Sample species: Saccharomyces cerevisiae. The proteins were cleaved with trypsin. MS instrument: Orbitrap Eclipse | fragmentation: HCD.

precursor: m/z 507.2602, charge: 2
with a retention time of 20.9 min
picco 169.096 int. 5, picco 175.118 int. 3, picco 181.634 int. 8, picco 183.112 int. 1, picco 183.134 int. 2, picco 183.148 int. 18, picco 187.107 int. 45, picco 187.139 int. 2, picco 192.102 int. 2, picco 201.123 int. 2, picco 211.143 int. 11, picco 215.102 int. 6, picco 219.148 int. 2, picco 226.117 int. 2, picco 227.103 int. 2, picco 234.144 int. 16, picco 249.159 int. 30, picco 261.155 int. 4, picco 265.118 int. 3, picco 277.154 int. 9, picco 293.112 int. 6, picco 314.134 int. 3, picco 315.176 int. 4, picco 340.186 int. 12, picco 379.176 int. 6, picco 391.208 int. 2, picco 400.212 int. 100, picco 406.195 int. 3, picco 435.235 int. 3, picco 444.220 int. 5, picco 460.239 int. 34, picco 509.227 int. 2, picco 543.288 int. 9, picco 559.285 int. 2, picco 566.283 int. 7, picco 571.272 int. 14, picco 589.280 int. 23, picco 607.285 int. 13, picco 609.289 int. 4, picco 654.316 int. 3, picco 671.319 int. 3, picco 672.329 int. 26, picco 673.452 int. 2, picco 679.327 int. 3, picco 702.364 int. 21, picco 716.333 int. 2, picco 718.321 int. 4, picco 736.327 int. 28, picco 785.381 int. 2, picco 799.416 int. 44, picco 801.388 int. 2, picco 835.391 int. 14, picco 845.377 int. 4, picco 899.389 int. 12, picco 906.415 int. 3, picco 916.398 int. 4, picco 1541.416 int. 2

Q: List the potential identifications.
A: DVPLEPESK, probability 99%

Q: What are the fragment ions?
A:
234.144 → y2
460.239 → y4
589.280 → y5
702.364 → y6
799.416 → y7
400.212 → y7(2+)
215.102 → b2
571.272 → y5-H2O
391.208 → y7-H2O(2+)
187.107 → a2
183.148 → internal PL-CO
211.143 → internal PL
227.103 → internal EP
314.134 → internal PES
340.186 → internal PLE
566.283 → internal PLEPE

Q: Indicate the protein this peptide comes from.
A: Reticulon-like protein 1 (RTN1, Q04947), residues 239 to 247.

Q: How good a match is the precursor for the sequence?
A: That is an error of -1.8 ppm, since the calculated m/z is 507.2611.

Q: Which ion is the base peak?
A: m/z 400.212 is labelled y7(2+), which refers to the last 7 residues (PLEPESK), charge 2+.

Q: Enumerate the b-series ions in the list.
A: b2.